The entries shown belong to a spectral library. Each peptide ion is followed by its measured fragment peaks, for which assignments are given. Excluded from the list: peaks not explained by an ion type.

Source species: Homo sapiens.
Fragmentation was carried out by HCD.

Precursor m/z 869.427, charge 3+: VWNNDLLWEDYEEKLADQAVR
136.076 22 immonium Y
159.092 100 immonium W
175.119 37 y(1)
229.093 32 internal NN
229.119 11 internal DL
230.077 14 internal ND
258.160 66 a(2)
286.155 62 b(2)
300.170 15 internal LW
301.130 16 internal WN
342.202 14 internal DLL
343.161 30 internal NDL
344.120 55 internal NND
429.210 13 internal LWE
431.155 14 internal WED
457.204 33 internal NNDL
473.283 68 y(4)
588.307 27 y(5)
612.241 12 b(5)-NH3
659.348 52 y(6)
661.338 21 y(11)²⁺
718.854 26 y(12)²⁺
772.431 80 y(7)
774.370 12 y(13)-H2O²⁺
783.375 43 y(13)²⁺
876.416 64 y(14)²⁺
900.528 41 y(8)
932.957 53 y(15)²⁺
989.497 13 y(16)²⁺
989.995 21 y(16)²⁺ 13C
1029.568 37 y(9)
1047.008 20 y(17)²⁺
1104.032 31 y(18)²⁺
1152.541 13 b(9)-H2O
1158.612 36 y(10)
1161.054 17 y(19)²⁺
1161.557 36 y(19)²⁺ 13C
1321.674 45 y(11)
1436.704 56 y(12)
1547.733 19 y(13)-H2O
1565.745 69 y(13)
1751.825 79 y(14)
1864.905 32 y(15)
Confidence: 0.99

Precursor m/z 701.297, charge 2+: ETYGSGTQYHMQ
136.077 100 immonium Y
147.077 10 y(1)
193.099 5 internal YG-CO
203.104 11 a(2)
213.089 27 b(2)-H2O
221.094 12 internal YG
231.100 16 b(2)
269.109 5 internal HM
278.119 14 y(2)
301.132 10 internal YH
308.127 4 internal YGS
376.154 21 b(3)-H2O
415.179 45 y(3)
432.173 4 internal YHM
433.173 17 b(4)-H2O
467.202 10 y(8)-H2O²⁺
495.714 4 y(9)-H2O²⁺
577.242 22 y(10)-H2O²⁺
578.243 26 y(4)
586.251 5 y(10)²⁺
689.284 4 y(5)-NH3
807.353 16 y(6)
846.363 10 y(7)-H2O
864.375 61 y(7)
933.402 10 y(8)-H2O
951.406 29 y(8)
990.417 12 y(9)-H2O
1008.428 62 y(9)
1171.502 19 y(10)
Confidence: 0.99

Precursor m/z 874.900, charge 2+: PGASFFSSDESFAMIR
120.081 75 immonium F
127.087 13 a(2)
155.082 100 b(2)
175.120 29 y(1)
198.124 10 a(3)
207.113 11 internal SF-CO
216.098 7 internal GAS
226.119 55 b(3)
235.108 11 internal SF
288.201 5 y(2)
295.140 42 b(4)-H2O
313.152 28 b(4)
419.244 8 y(3)
432.225 13 a(5)
442.210 13 b(5)-H2O
460.219 9 b(5)
490.284 12 y(4)
724.384 30 y(6)
853.430 40 y(7)
968.452 10 y(8)
1055.490 26 y(9)
1142.512 75 y(10)
1289.597 46 y(11)
1436.658 28 y(12)
1523.701 20 y(13)
Confidence: 0.99

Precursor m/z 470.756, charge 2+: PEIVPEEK
129.103 19 y(1)-H2O
130.087 9 y(1)-NH3
147.113 11 y(1)
197.129 3 internal VP
199.108 47 a(2)
215.140 4 internal EI-CO
227.103 64 b(2)
243.135 3 internal EI
258.146 19 y(2)-H2O
276.156 23 y(2)
326.173 3 internal VPE
340.188 33 b(3)
356.146 15 internal PEE
387.189 4 y(3)-H2O
405.201 3 y(3)
411.260 8 a(4)
421.246 1 b(4)-H2O
439.256 13 b(4)
455.213 1 internal VPEE
461.747 1 prec-H2O²⁺
484.242 7 y(4)-H2O
502.253 100 y(4)
536.311 1 b(5)
601.322 23 y(5)
665.352 3 b(6)
714.405 29 y(6)
825.436 4 y(7)-H2O
843.447 23 y(7)
Confidence: 0.99